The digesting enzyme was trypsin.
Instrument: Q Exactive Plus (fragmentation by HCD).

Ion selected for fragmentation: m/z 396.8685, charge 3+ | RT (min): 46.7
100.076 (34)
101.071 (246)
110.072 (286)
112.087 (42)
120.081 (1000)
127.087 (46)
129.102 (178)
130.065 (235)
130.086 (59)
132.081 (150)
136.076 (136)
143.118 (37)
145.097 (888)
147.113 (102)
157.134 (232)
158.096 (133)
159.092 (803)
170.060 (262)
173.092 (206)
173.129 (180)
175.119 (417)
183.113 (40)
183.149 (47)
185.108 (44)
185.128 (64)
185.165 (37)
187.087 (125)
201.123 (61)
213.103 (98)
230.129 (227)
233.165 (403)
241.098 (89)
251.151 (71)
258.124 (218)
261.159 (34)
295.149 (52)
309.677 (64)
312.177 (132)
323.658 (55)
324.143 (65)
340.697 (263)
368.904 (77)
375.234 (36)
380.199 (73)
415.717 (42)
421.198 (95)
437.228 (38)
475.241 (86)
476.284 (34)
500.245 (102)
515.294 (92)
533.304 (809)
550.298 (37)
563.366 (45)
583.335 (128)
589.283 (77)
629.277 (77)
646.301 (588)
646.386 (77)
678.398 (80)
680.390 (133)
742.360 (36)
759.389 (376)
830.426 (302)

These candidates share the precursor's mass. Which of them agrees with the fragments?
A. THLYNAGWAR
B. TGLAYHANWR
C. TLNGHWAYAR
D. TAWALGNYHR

The answer is TAWALGNYHR, option D. For the b and y ions, the match counts are 1 for A, 2 for B, 1 for C and 12 for D.

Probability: 0.99
Fragment assignments:
110.072  Imm-H
112.087  Imm-R-NH3
136.076  Imm-Y
145.097  a2
157.134  AL-CO internal
159.092  Imm-W
173.092  b2
175.119  y1
185.128  AL internal
230.129  AW-CO internal
258.124  AW internal
295.149  y4++
312.177  y2
323.658  y5++
380.199  y6++
415.717  y7++
475.241  y3
500.245  y8-NH3++
589.283  y4
629.277  y5-NH3
646.301  y5
742.360  y6-NH3
759.389  y6
830.426  y7